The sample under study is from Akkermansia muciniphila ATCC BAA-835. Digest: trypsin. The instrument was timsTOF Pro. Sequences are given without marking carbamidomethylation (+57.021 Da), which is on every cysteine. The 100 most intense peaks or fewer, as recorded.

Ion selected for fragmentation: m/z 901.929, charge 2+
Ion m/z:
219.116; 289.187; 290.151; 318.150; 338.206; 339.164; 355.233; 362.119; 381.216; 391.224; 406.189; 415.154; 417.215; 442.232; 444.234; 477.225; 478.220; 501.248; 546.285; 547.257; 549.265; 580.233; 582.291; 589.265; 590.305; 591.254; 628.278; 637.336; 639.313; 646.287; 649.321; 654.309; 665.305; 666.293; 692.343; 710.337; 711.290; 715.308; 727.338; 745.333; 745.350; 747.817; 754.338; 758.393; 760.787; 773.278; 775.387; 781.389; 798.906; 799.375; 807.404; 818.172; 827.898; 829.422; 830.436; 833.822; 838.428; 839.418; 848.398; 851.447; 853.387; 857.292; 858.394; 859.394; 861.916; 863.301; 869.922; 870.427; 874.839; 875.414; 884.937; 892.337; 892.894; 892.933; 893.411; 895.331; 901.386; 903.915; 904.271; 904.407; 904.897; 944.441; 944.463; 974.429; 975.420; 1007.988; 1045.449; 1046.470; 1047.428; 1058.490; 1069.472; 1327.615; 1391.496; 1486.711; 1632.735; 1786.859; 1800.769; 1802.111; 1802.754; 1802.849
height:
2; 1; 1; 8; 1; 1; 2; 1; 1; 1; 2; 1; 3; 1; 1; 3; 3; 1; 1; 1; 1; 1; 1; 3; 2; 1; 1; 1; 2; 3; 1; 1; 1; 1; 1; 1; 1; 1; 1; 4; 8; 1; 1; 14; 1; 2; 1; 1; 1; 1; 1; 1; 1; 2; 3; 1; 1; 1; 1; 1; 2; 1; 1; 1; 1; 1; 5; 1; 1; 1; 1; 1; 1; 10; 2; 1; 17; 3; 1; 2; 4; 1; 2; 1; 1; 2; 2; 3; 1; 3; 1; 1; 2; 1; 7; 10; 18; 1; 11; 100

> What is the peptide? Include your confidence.
VAM[Oxidation]VGDGVNDAPALACAR
Confidence: near certain
Lower-ranked matches: -

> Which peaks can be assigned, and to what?
| m/z | ion |
|---|---|
| 406.189 | y3 |
| 477.225 | y4 |
| 590.305 | y5 |
| 758.393 | y7 |
| 829.422 | y8 |
| 944.463 | y9 |
| 1058.490 | y10 |
| 665.305 | y13++ |
| 1632.735 | y16 |
| 318.150 | b3 |
| 417.215 | b4 |
| 589.265 | b6 |
| 646.287 | b7 |
| 745.350 | b8 |
| 859.394 | b9 |
| 974.429 | b10 |
| 1045.449 | b11 |
| 628.278 | b7-H2O |
| 727.338 | b8-H2O |
| 290.151 | a3 |
| 869.922 | p-CH4SO++ |
| 892.933 | p-H2O++ |
| 893.411 | p-NH3++ |
| 1802.849 | p |
| 870.427 | p-CH4SO++ 13C |

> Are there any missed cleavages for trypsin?
There are none.

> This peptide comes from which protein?
Heavy metal translocating P-type ATPase (Amuc_0876, B2UQH4), residues 626 to 643.